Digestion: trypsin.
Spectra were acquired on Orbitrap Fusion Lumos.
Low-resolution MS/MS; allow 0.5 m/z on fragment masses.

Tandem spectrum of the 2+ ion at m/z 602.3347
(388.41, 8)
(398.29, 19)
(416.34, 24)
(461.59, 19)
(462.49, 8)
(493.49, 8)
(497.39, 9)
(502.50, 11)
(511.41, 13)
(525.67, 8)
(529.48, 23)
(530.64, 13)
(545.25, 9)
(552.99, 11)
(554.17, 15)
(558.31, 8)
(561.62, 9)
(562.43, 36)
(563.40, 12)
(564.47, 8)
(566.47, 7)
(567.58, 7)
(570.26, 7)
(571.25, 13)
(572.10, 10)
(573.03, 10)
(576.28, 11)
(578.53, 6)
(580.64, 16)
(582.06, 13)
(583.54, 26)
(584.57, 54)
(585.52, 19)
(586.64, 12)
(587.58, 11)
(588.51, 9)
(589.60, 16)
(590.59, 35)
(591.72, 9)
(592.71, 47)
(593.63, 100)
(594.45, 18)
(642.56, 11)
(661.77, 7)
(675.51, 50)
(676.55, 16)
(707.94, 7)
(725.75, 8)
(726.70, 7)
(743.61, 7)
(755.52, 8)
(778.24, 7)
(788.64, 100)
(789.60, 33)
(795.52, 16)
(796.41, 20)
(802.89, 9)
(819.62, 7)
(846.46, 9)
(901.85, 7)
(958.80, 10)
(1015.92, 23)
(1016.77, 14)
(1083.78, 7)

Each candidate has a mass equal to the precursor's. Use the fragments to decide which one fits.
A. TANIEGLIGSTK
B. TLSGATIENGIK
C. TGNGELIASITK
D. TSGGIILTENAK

D fits best. Number of matched b and y ions: 3 for A, 0 for B, 1 for C and 11 for D.

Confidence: very high, 99%
Peak labels: y5 (562.43); y6 (675.51); y7 (788.64); y9 (958.80); b5 (416.34); b6 (529.48); b7 (642.56); b8 (743.61); b5-H2O (398.29); b6-H2O (511.41); a5 (388.41); prec-H2O²⁺ (593.63); y5 M+1 (563.40); y6 M+1 (676.55); y7 M+1 (789.60)